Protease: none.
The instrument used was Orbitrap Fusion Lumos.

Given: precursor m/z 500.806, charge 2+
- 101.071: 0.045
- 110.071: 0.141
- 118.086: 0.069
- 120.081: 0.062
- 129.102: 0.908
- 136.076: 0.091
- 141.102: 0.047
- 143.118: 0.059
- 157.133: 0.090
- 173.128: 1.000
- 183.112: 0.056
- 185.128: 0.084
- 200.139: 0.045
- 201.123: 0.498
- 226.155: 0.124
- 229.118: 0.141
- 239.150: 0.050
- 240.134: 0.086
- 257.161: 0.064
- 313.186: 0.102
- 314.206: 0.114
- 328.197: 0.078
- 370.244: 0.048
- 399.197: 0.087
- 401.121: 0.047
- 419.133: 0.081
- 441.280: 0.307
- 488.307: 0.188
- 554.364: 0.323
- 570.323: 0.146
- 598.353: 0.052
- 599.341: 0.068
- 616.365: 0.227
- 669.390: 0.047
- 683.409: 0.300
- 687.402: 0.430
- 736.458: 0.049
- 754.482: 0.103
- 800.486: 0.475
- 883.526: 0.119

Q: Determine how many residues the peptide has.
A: 9 residues long.

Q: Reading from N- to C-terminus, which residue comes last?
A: Valine (V)

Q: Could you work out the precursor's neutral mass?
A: 999.597 Da, the result of (m/z minus 1.00728) times 2.

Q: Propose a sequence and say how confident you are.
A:
1. SLLAQKIEV, very strong, 99%

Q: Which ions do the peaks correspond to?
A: y1 (118.086); y4 (488.307); y5 (616.365); y6 (687.402); y7 (800.486); b2 (201.123); b3 (314.206); b7 (754.482); b8 (883.526); y2-H2O (229.118); y5-H2O (598.353); y5-NH3 (599.341); y6-H2O (669.390); b2-H2O (183.112); a2 (173.128); int LA-CO (157.133); int LA (185.128); int QK (257.161); int LAQ (313.186); int AQK (328.197); int QKI (370.244); int LAQK (441.280); imm. Q (101.071)